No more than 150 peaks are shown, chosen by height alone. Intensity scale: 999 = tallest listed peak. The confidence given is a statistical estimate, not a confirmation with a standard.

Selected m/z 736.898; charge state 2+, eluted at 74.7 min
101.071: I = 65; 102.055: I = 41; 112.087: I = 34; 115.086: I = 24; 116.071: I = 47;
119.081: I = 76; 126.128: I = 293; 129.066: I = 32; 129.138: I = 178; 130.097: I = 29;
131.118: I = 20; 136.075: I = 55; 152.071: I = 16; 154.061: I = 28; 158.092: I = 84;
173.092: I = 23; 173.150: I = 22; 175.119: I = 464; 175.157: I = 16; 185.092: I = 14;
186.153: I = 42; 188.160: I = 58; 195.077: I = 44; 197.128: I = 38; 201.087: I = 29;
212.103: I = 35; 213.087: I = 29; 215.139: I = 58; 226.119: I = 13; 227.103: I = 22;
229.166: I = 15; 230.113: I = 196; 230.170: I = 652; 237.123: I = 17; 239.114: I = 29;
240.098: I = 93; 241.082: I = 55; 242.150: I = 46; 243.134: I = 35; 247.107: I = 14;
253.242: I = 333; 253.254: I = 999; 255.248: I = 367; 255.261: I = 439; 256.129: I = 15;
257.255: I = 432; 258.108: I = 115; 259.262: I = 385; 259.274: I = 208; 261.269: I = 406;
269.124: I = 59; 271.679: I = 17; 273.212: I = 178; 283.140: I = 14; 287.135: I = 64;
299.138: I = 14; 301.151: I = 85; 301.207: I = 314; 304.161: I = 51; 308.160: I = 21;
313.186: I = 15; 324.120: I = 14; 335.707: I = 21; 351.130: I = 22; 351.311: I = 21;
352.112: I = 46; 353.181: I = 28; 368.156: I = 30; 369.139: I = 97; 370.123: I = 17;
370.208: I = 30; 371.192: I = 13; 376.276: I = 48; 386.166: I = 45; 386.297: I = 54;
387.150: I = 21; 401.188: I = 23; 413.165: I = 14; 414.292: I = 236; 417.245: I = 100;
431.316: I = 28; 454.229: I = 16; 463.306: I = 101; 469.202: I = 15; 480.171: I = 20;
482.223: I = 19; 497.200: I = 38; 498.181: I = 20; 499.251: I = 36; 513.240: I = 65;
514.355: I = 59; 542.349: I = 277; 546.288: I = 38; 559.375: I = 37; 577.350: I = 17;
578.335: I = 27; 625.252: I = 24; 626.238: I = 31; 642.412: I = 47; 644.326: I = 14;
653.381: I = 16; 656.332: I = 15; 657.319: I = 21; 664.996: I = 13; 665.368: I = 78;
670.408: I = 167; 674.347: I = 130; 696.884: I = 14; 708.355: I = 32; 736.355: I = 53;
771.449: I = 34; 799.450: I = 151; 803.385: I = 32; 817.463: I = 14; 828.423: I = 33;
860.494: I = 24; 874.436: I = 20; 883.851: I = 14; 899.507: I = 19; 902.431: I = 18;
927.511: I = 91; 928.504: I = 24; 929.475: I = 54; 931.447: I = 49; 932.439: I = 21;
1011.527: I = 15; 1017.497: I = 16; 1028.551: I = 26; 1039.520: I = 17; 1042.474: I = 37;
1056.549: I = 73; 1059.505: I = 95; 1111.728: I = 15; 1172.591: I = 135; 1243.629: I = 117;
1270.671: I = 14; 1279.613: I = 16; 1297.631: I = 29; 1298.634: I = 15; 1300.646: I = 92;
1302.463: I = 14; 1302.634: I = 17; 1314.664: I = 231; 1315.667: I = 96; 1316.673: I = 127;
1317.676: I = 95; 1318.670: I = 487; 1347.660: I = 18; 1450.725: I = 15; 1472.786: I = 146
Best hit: [TMT6plex]-ALQQEQEIER
Match confidence: 0.99
Explained intensity: 38%; Observed mass: 1471.781 Da; Stretches of unproven order: none
Peaks accounted for: {"101.071": "immonium Q", "102.055": "immonium E", "112.087": "immonium R-NH3", "126.128": "reporter ion", "129.138": "reporter ion", "158.092": "y1-NH3", "175.119": "y1", "230.170": "intact tag", "273.212": "a1", "287.135": "y2-NH3", "301.207": "b1", "304.161": "y2", "353.181": "QEI-H2O internal", "368.156": "QQE-H2O internal", "369.139": "EQE-H2O internal", "370.208": "LQQ internal", "371.192": "QEI internal", "386.166": "QQE internal", "386.297": "a2", "387.150": "EQE internal", "414.292": "b2", "417.245": "y3", "499.251": "LQQE internal", "514.355": "a3", "542.349": "b3", "546.288": "y4", "642.412": "a4", "653.381": "b4-NH3", "656.332": "y5-H2O", "657.319": "y5-NH3", "670.408": "b4", "674.347": "y5", "799.450": "b5", "803.385": "y6", "927.511": "b6", "931.447": "y7", "1028.551": "a7", "1039.520": "b7-NH3", "1042.474": "y8-NH3", "1056.549": "b7", "1059.505": "y8", "1172.591": "y9", "1472.786": "parent"}

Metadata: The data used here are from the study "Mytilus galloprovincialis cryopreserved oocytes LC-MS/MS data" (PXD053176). The sample comes from Mytilus galloprovincialis. enzyme=trypsin. Instrument: LTQ Orbitrap Elite.